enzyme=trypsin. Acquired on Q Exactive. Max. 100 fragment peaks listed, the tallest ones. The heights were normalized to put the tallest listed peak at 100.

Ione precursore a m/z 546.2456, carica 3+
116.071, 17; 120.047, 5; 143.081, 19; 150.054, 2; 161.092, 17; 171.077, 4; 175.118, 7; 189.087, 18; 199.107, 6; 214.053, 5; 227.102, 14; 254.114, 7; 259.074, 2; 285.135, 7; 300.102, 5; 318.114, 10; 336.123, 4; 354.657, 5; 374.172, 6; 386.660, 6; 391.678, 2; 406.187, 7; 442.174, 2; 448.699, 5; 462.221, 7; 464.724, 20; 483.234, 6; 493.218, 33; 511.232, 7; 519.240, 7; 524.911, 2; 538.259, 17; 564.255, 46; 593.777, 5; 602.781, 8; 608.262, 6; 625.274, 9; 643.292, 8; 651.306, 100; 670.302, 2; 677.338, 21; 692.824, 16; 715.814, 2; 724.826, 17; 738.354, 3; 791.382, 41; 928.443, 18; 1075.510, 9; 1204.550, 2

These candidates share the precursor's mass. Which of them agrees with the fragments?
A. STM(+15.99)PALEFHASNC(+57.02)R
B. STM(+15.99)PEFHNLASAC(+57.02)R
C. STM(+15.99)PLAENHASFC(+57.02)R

Choose B, STM(+15.99)PEFHNLASAC(+57.02)R. Matched b and y ions: 7 for A, 16 for B and 7 for C.

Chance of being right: 99%
Matched peaks: 175.118 = y1 | 406.187 = y3 | 493.218 = y4 | 564.255 = y5 | 677.338 = y6 | 791.382 = y7 | 928.443 = y8 | 464.724 = y8 2+ | 1075.510 = y9 | 538.259 = y9 2+ | 1204.550 = y10 | 602.781 = y10 2+ | 651.306 = y11 2+ | 724.826 = y12 2+ | 189.087 = b2 | 336.123 = b3 | 593.777 = y10-H2O 2+ | 692.824 = y12-CH4SO 2+ | 715.814 = y12-H2O 2+ | 171.077 = b2-H2O | 318.114 = b3-H2O | 161.092 = a2 | 524.911 = precursor-CH4SO 3+ | 199.107 = int. PE-CO | 227.102 = int. PE | 285.135 = int. FH | 374.172 = int. PEF | 511.232 = int. PEFH | 625.274 = int. PEFHN | 738.354 = int. PEFHNL